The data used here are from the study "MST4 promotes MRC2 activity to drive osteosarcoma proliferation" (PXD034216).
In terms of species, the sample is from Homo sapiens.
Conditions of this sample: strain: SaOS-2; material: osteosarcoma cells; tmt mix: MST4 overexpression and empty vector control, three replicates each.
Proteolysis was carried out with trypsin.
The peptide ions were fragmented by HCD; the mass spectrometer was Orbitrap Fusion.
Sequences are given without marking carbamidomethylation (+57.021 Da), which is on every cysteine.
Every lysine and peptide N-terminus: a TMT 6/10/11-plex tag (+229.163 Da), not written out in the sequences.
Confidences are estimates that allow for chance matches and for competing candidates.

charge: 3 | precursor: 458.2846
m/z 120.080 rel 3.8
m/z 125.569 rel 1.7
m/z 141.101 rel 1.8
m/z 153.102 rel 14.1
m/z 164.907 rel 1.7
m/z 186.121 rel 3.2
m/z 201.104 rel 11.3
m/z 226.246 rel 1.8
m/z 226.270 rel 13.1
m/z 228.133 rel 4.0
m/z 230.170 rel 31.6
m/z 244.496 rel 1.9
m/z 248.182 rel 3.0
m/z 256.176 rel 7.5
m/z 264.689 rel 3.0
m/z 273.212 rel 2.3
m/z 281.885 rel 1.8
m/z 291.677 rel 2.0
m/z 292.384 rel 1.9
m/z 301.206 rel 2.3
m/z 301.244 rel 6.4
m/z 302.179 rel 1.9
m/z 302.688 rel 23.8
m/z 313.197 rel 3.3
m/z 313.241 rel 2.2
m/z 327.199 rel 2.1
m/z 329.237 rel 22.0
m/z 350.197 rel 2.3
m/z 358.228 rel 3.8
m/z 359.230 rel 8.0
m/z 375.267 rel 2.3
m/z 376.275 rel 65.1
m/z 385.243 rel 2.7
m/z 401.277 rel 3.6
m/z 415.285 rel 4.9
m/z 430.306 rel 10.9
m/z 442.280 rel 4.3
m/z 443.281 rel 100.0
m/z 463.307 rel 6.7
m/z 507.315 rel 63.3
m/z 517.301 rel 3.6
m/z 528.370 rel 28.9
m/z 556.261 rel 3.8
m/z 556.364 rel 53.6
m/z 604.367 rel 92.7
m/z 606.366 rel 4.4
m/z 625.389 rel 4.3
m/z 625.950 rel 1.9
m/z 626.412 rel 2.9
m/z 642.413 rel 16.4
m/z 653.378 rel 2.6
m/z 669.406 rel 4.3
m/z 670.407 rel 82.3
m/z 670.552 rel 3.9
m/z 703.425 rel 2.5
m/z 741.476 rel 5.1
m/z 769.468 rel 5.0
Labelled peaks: {"376.275": "y(1)", "507.315": "y(2)", "604.367": "y(3)", "302.688": "y(3)^2+", "329.237": "b(1)", "443.281": "b(2)", "556.364": "b(3)", "670.407": "b(4)", "769.468": "b(5)", "653.378": "b(4)-17", "301.244": "a(1)", "415.285": "a(2)", "528.370": "a(3)", "642.413": "a(4)", "741.476": "a(5)", "228.133": "internal-NI", "327.199": "internal-INV", "230.170": "tag ion"}
Peptide call: VNINVPMK [almost certain]
Mods: only the fixed ones
Molecular formula: C56[13C]8H111N13[15N]2O15S
Theoretical neutral mass: 1371.8314 Da
Cleavages seen: 7 of 7
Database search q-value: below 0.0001
From protein: Cullin-1 (CUL1, Q13616)
Protein positions: 682-689
Organism: Homo sapiens
Precursor neutral mass: 1371.832 Da
Order not shown by the fragments: none